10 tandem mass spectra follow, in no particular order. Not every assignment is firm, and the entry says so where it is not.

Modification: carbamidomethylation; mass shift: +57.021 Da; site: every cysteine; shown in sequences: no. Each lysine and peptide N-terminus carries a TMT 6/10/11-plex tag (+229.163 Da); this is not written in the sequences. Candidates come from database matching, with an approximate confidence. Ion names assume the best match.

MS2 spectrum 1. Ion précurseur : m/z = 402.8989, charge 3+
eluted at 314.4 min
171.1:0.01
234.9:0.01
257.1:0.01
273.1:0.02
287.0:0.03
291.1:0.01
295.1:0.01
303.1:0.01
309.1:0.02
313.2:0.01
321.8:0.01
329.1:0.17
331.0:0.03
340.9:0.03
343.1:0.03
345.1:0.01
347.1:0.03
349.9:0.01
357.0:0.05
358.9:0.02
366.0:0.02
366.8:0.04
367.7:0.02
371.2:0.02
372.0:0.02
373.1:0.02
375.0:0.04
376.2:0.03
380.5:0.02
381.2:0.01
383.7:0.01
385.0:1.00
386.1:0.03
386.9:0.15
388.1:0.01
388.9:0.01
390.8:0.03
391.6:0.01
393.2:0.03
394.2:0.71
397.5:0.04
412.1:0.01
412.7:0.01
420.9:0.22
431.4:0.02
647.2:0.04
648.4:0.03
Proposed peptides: not identified

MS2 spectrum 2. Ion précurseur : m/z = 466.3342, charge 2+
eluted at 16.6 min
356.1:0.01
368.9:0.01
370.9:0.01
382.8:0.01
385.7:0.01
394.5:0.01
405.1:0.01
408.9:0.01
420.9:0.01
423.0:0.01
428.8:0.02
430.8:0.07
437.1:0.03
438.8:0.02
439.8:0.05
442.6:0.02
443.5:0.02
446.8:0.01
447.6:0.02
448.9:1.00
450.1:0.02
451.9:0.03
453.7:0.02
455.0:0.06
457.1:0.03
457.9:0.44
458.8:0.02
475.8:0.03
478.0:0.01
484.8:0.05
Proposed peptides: no confident match

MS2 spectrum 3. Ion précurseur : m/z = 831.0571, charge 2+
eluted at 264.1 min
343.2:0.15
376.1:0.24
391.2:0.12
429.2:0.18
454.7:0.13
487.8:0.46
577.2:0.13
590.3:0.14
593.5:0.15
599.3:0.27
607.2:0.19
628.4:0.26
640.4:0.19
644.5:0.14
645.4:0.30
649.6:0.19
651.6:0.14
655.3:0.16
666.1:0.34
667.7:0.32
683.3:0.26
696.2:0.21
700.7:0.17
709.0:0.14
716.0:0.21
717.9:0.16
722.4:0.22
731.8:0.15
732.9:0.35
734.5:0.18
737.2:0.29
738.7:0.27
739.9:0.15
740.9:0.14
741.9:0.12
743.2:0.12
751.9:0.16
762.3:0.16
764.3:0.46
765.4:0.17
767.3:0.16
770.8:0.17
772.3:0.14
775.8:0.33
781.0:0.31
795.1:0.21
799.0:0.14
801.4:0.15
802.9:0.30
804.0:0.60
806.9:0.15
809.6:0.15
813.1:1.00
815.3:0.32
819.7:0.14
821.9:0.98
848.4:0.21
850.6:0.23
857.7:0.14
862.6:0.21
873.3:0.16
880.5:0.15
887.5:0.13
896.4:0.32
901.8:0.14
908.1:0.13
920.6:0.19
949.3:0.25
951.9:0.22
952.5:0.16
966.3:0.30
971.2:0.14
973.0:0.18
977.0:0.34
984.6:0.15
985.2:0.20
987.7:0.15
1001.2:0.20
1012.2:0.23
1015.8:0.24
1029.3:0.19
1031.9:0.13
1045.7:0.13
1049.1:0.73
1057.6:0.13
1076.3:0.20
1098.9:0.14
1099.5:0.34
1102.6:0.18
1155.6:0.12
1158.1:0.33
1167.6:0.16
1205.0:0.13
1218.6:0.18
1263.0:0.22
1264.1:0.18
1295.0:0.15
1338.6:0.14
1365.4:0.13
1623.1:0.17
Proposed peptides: unknown

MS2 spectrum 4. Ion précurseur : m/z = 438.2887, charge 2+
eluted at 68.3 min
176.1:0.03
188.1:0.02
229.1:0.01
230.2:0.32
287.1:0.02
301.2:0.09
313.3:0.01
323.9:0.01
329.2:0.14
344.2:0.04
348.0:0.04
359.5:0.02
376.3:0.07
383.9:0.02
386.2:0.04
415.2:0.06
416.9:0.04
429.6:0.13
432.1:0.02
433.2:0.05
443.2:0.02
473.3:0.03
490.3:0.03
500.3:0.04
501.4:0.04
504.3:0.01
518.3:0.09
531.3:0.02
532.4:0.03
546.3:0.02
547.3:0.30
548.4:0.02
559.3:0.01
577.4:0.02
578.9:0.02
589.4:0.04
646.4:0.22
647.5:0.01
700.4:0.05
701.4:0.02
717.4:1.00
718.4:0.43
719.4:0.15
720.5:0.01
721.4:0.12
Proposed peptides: no confident match

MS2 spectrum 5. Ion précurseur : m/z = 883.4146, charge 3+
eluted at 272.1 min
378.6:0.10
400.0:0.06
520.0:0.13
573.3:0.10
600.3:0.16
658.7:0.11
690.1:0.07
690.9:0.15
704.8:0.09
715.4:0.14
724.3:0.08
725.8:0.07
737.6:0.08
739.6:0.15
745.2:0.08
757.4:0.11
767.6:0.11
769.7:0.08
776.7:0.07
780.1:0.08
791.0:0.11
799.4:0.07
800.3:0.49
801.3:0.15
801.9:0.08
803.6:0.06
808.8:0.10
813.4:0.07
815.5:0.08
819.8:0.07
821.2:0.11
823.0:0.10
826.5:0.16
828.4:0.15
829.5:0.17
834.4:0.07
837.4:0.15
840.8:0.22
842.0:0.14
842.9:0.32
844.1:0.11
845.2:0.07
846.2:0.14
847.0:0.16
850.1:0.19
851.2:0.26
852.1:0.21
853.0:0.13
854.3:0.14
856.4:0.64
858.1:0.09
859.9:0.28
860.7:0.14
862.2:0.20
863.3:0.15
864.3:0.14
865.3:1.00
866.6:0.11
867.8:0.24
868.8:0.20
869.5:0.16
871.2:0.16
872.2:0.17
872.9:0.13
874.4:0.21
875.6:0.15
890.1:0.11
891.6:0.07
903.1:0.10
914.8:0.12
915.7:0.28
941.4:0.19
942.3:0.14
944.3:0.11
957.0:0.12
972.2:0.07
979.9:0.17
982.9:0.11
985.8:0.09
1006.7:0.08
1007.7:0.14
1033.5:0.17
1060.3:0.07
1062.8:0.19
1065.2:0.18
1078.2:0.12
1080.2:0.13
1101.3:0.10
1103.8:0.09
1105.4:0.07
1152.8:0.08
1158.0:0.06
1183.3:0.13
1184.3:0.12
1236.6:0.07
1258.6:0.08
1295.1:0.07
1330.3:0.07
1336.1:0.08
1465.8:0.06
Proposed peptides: unassigned

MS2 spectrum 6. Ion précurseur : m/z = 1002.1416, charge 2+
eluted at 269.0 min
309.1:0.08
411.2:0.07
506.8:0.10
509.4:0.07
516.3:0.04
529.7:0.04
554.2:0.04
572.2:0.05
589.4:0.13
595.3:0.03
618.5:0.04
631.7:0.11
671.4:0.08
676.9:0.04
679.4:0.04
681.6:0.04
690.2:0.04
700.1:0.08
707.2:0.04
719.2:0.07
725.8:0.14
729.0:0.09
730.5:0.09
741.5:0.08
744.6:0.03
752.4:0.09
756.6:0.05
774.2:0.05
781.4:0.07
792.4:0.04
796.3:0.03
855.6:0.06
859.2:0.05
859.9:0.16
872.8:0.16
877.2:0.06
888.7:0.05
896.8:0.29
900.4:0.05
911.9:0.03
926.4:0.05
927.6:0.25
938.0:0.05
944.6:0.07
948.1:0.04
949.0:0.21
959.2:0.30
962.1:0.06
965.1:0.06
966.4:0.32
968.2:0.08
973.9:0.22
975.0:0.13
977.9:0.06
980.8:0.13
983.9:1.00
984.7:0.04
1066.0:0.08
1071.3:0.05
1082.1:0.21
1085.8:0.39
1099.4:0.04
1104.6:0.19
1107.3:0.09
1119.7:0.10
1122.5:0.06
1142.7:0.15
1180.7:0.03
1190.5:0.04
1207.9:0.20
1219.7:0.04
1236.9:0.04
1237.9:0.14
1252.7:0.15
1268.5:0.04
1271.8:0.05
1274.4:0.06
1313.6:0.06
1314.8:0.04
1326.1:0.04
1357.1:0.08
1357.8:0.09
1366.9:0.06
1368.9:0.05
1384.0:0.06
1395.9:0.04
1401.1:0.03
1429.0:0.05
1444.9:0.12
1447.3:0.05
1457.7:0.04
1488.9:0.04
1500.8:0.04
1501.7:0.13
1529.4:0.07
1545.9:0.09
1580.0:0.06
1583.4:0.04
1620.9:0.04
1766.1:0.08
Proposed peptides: no peptide assigned

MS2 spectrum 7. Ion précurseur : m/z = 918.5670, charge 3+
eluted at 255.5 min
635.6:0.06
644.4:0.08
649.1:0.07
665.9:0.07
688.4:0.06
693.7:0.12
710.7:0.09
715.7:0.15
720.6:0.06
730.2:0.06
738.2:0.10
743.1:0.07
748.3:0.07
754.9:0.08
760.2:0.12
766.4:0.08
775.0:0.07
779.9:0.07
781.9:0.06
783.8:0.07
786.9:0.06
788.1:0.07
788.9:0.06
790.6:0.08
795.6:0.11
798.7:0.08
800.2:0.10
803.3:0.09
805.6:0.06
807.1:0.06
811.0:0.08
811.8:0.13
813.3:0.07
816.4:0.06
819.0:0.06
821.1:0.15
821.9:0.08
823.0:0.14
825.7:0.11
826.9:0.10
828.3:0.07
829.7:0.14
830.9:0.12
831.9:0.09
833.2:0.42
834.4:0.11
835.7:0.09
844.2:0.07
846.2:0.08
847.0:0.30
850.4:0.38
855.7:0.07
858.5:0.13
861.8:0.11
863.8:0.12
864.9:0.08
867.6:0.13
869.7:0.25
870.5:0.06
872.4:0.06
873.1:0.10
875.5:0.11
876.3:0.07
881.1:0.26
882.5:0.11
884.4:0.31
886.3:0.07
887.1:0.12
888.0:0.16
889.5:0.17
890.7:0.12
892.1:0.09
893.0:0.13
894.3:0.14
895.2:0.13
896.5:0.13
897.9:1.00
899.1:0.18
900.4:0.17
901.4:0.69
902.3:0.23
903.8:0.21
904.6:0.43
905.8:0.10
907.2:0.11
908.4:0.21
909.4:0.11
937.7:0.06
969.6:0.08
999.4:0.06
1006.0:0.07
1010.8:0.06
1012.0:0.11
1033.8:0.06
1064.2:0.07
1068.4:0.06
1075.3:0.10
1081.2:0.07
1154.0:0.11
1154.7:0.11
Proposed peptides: unknown

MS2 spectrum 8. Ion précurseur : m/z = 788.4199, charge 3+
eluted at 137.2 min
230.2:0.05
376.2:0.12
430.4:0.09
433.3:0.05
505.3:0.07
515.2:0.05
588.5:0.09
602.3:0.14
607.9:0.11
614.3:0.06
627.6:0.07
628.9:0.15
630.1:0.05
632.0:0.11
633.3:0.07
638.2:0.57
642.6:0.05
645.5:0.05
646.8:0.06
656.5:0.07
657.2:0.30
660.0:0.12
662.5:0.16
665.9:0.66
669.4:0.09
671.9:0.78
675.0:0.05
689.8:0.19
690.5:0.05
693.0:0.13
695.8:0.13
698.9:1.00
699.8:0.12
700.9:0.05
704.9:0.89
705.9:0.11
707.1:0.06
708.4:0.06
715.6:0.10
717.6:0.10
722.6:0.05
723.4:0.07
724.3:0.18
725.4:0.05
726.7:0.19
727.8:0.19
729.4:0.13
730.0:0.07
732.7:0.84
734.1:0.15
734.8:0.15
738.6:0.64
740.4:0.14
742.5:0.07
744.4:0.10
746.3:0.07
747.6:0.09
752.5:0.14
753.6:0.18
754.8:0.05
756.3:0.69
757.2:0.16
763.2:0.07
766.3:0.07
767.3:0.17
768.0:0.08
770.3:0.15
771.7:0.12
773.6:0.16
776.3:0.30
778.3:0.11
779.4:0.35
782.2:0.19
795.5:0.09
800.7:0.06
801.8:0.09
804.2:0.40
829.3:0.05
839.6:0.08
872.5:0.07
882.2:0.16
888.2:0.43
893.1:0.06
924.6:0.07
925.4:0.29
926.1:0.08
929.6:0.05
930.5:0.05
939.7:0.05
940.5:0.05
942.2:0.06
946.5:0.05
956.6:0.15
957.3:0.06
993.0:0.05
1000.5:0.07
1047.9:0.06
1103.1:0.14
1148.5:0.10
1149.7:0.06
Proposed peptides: no peptide assigned

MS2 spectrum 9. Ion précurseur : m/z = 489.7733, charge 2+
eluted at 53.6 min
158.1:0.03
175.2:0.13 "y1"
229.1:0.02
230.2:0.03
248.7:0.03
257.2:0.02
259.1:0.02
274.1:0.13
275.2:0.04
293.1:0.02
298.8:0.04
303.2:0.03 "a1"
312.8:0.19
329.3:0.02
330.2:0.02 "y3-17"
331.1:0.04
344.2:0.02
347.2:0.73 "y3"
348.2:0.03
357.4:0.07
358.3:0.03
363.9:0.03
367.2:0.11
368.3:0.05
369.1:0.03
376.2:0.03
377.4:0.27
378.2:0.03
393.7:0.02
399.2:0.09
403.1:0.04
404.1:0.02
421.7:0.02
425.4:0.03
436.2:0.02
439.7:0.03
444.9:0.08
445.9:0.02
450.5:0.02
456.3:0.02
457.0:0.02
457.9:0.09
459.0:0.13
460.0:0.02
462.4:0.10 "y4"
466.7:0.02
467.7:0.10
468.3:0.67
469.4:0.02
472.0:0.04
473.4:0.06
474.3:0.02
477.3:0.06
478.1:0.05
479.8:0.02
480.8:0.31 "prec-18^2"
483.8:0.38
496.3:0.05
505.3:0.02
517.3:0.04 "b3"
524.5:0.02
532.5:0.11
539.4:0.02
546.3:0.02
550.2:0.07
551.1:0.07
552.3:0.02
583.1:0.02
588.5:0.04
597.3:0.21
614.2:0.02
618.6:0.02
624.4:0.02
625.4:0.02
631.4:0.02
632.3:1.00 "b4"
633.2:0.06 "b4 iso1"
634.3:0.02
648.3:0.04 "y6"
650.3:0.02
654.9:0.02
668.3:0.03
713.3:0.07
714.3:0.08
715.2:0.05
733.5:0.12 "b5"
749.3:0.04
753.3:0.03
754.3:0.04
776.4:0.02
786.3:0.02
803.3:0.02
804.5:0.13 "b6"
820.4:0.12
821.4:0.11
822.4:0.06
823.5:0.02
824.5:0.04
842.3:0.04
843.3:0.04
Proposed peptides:
- TSVDTAR	uncertain

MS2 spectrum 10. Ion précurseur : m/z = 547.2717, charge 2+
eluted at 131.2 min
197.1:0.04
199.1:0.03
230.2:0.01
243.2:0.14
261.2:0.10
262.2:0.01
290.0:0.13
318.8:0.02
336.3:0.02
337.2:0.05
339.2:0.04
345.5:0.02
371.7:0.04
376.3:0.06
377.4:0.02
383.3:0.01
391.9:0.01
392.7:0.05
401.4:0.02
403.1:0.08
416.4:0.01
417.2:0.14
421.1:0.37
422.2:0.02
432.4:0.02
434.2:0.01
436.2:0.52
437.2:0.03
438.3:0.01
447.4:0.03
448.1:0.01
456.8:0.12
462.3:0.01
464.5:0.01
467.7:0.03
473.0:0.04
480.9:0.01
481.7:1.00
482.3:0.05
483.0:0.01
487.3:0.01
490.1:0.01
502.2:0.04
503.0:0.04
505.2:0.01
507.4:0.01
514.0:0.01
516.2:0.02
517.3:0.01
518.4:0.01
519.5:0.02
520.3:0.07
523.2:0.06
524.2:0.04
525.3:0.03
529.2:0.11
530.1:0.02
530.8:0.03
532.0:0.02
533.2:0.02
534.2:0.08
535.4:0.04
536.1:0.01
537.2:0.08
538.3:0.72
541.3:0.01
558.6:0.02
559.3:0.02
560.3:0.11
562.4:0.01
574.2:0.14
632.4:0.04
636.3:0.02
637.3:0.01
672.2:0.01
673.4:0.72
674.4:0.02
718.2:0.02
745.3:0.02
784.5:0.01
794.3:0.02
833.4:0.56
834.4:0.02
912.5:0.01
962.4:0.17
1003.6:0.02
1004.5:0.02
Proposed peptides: no confident match

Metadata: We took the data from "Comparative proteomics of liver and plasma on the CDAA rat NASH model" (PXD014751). Material from Rattus norvegicus was analysed. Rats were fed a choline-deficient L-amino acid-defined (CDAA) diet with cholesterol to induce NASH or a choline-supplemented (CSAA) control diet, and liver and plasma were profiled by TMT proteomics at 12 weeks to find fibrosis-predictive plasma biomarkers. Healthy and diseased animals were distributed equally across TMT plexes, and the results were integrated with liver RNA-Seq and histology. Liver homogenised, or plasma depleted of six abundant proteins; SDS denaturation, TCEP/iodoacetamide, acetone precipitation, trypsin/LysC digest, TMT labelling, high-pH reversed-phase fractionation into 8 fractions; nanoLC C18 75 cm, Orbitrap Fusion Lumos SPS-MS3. Sample conditions: strain: Han Wistar (RjHan:WI); time: 12 weeks on diet; diet: CDAA and CSAA animals mixed in one TMT plex. The proteins had been digested by trypsin. How were the spectra acquired? On Orbitrap Fusion Lumos, using CID. Low-resolution MS/MS; allow 0.5 m/z on fragment masses.